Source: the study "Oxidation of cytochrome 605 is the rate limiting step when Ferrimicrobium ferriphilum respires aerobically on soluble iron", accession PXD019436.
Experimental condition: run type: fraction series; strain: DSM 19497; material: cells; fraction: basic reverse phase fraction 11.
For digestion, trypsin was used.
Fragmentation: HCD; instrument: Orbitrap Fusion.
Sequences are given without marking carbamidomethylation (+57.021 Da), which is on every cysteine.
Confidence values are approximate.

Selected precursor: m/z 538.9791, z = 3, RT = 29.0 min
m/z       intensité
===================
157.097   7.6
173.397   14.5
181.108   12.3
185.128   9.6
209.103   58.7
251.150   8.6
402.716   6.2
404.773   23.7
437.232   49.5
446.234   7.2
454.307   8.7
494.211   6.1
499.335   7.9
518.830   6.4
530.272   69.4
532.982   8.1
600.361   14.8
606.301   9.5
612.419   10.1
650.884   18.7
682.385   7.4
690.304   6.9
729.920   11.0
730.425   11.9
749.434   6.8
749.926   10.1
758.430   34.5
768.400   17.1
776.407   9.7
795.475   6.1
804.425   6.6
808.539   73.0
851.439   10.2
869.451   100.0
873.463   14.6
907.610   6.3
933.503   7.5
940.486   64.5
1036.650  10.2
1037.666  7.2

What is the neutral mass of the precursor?
Mass (neutral) 1613.915 Da, computed as (m/z − 1.00728) × 3.

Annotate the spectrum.
y4 499.335
y5 +L 612.419
y7 +PV 808.539
y7^2+ 404.773
y8 +V 907.610
y8^2+ 454.307
y9 +Q(deam) 1036.650
y9^2+ 518.830
y10^2+ +Y 600.361
y11^2+ +T 650.884
y13^2+ +GT 729.920
y14^2+ +G 758.430
b2 +VG 157.097
b7-18 690.304
y13^2+ isotope 730.425

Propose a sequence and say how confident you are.
VGGTTYQ(deam)VPVLVKPR, 99%

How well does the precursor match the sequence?
We calculate m/z 538.9786, so the error is +0.9 ppm.

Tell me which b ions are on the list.
b2.

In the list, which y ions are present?
y4, y5, y7, y8, y9, y10, y11, y13 and y14.